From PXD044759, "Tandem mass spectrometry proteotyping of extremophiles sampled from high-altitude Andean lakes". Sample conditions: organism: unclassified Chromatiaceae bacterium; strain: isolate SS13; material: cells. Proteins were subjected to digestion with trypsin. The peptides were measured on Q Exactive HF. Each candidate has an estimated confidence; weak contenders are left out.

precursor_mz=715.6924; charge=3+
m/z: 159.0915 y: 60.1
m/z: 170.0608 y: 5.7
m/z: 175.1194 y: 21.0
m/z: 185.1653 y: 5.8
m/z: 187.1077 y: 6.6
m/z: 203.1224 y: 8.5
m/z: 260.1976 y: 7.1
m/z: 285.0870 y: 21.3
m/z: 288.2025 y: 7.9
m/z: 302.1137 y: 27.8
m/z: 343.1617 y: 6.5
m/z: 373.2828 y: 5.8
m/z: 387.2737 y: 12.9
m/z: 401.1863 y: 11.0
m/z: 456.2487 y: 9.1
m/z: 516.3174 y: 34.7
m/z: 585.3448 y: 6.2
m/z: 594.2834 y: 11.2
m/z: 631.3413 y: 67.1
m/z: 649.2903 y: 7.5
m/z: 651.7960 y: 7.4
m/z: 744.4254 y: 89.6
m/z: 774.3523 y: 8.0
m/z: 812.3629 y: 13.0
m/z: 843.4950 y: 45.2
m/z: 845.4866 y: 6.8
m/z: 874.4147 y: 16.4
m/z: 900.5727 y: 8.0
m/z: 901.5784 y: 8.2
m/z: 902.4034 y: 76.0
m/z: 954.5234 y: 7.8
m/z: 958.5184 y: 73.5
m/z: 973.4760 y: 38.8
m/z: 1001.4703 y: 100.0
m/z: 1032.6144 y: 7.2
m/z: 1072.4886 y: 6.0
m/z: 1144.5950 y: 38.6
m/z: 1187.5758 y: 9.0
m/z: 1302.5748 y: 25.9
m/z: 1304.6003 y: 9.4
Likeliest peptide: MVEREEGAVWDVLDEVIR
ID confidence: 99%
PTMs: none; Theoretical neutral mass: 2144.0572 Da; Error: -0.9 ppm; Bond coverage: 11 of 17; Residues the ladder does not order: M1-E6, G7-A8
Peaks accounted for:
W immonium	159.0915
y1	175.1194
a2	203.1224
y2	288.2025
int(WD)	302.1137
y3	387.2737
y4	516.3174
b10 2+	594.2834
y5	631.3413
b11 2+	651.7960
y6	744.4254
b6	774.3523
y7	843.4950
a8	874.4147
b8	902.4034
y8	958.5184
a9	973.4760
b9	1001.4703
y9	1144.5950
b11	1302.5748